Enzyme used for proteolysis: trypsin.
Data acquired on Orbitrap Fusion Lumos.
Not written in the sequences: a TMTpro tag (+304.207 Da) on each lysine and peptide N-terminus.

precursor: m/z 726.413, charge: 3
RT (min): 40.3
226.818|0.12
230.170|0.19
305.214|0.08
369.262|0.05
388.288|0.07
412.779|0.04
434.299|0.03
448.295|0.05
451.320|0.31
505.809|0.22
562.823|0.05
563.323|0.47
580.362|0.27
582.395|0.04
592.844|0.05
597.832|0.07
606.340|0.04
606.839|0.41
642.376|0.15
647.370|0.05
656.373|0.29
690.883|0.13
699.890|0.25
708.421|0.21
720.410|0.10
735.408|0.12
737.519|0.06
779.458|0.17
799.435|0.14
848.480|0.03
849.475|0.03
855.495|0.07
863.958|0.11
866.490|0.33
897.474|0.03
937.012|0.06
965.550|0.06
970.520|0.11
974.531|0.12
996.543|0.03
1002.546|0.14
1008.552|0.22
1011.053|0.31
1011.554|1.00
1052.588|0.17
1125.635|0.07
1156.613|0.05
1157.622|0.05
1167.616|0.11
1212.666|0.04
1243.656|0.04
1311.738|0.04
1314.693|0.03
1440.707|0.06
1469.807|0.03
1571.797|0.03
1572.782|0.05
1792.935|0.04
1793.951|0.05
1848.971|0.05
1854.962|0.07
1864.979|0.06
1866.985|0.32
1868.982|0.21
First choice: KSADDSVSAQEK (99%)
Mods: only the fixed ones
Matched intensity: 54%
Peak labels: 451.32 -> y1, 580.36 -> y2, 708.42 -> y3, 779.46 -> y4, 866.49 -> y5, 965.55 -> y6, 1052.59 -> y7, 1167.62 -> y8, 1440.71 -> y11, 737.52 -> b1, 369.26 -> b1^2, 412.78 -> b2^2, 448.30 -> b3^2, 505.81 -> b4^2, 1125.64 -> b5, 563.32 -> b5^2, 1212.67 -> b6, 606.84 -> b6^2, 1311.74 -> b7, 656.37 -> b7^2, 699.89 -> b8^2, 1469.81 -> b9, 735.41 -> b9^2, 799.44 -> b10^2, 863.96 -> b11^2, 848.48 -> y5-H2O, 597.83 -> b6-H2O^2, 647.37 -> b7-H2O^2, 690.88 -> b8-H2O^2, 720.41 -> parent-H2O^3, 305.21 -> whole tag